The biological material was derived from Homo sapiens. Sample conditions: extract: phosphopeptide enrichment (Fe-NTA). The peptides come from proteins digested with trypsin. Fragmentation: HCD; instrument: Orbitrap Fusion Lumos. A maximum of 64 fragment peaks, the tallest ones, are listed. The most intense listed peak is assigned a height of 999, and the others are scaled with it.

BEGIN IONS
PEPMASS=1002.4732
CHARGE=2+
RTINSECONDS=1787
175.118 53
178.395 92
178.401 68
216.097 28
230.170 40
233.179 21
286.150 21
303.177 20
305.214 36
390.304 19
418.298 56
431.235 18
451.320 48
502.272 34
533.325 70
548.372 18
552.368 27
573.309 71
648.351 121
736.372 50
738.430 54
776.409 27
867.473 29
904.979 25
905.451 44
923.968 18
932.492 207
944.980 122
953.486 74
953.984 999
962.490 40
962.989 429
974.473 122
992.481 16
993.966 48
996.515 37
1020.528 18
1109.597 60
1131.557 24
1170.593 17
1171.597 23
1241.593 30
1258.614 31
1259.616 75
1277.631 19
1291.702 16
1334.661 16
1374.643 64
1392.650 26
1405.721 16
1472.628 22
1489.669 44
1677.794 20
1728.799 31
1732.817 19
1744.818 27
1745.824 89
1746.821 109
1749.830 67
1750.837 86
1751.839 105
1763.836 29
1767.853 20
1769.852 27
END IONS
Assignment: [+304.2071]-LDDQES[+79.9663]PVYAAQQR
Probability: 99%
Competing matches: -
PTMs: a TMTpro tag on the N-terminus and phosphorylation on S6
Molecular formula: C76[13C]7H132N21[15N]2O32P
Monoisotopic mass: 2002.9322 Da
Precursor mass error: -0.2 ppm
Intensity explained: 27%
Bond coverage: 12 of 13
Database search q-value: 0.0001
Source protein: Paired amphipathic helix protein Sin3a (SIN3A, Q96ST3)
Protein's organism: Homo sapiens
Measured neutral mass: 2002.932 Da
Fragment matches: [(932.49, "y8"), (974.47, "b6-H3PO4"), (648.35, "b3"), (953.49, "parent-H3PO4²⁺"), (573.31, "y5"), (533.33, "b2"), (418.30, "b1"), (175.12, "y1"), (736.37, "y6"), (993.97, "parent-NH3²⁺"), (905.45, "b5"), (305.21, "cleaved tag"), (502.27, "y4"), (1258.61, "y11-H3PO4"), (776.41, "b4"), (1171.60, "b8-H3PO4 iso1"), (286.15, "y2-NH3"), (303.18, "y2"), (390.30, "a1"), (431.24, "y3"), (1170.59, "b8-H3PO4")]